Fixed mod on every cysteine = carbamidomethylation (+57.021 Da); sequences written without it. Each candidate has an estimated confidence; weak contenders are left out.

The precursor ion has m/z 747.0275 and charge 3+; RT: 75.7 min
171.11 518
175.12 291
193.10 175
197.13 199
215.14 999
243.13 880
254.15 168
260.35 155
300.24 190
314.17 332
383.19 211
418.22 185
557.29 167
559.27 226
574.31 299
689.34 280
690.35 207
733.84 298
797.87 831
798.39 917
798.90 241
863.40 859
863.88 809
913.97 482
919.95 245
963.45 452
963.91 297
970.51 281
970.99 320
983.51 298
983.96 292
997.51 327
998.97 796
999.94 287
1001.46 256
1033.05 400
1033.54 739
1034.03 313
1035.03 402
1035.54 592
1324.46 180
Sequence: LEASLMGAGYEVLTDDRNER
Certainty: strong, 90%
Modified residues: none | Theoretical neutral mass: 2238.0587 Da | Matched intensity: 43% | Bonds covered: 9 of 19 | Source protein: Proline--tRNA ligase (proS, Q04MI4) | Protein positions: 542-561 | Precursor neutral mass: 2238.061 Da | Residues whose order the peaks leave open: L1-E2, G7-A8, G9-D15, R17-E19
Peak identities: a2+ 215.14, b2+ 243.13, y15++ 863.40, y14++ 797.87, y18++ 998.97, y17++ 963.45, b3+ 314.17, y4+ 574.31, y12++ 733.84, y1+ 175.12, y5+ 689.34, y8-NH3+ 1001.46, y16++ 919.95, b4-H2O+ 383.19

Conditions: Species listed for the study: Streptococcus pneumoniae TIGR4 and Streptococcus pneumoniae D39. Cell lysates of Streptococcus pneumoniae strains TIGR4, a TIGR4 prp deletion mutant and D39 were fractionated by size-exclusion chromatography to identify an unknown protease. Protein bands from SDS-PAGE of the collected fractions were excised and identified by LC-MS/MS. Experimental condition: strain: TIGR4; genotype: wild type; material: cell lysate; extract: size-exclusion fractions 4-5, >10 kDa, SDS-PAGE band. Digestion was done with trypsin. Note that the instrument was Q Exactive HF.